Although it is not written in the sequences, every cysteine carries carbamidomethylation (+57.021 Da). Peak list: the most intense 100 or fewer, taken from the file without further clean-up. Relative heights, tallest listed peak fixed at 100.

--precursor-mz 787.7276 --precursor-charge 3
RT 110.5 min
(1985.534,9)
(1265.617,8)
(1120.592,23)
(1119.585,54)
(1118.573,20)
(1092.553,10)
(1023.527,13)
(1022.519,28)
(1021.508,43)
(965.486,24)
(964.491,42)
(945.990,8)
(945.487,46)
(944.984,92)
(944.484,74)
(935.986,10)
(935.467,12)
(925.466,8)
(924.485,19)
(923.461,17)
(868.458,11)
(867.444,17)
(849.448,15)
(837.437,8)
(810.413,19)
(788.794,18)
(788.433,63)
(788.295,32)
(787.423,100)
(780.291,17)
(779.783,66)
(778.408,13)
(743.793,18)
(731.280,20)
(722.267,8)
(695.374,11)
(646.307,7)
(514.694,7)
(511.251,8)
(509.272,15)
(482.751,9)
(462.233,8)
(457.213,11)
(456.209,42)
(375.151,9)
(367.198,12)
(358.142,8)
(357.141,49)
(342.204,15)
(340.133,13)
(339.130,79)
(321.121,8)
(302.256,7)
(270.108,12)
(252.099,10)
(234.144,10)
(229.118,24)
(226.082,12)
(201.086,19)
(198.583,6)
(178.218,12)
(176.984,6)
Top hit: [Acetyl]-ASSSVPPATVSAATAGPGPGFGFASK
Confidence in the match: 90%
PTMs: acetylation on the N-terminus | Molecular formula: C105H161N27O35 | Theoretical neutral mass: 2360.1648 Da | Precursor error: -1.6 ppm | Cleavages seen: 10 of 25 | Source protein: Phosphatidylinositol 5-phosphate 4-kinase type-2 gamma (PIP4K2C, Q8TBX8) | Taxon: Homo sapiens | Measured neutral mass: 2360.161 Da
Fragment matches:
b2+: 201.086
y2+: 234.144
b3-H2O+: 270.108
b4-H2O+: 357.141
b4-H2O+ M+1: 358.142
int(PPAT): 367.198
b4+: 375.151
b5-H2O+: 456.209
b5-H2O+ M+1: 457.213
y10++: 482.751
y5+: 509.272
y11++: 511.251
y8+: 810.413
y9+: 867.444
y21-H2O++: 935.467
y21-NH3++: 935.986
y21++: 944.484
y21++ M+1: 944.984
y21++ M+2: 945.487
y21++ M+3: 945.990
y10+: 964.491
y10+ M+1: 965.486
y11+: 1021.508
y11+ M+1: 1022.519
y11+ M+2: 1023.527
y12+: 1092.553

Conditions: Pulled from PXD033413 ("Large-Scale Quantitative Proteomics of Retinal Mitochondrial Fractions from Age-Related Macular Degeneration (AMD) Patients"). Sampled organism(s): Homo sapiens. The digestion used trypsin. MS instrument: Orbitrap Fusion Lumos.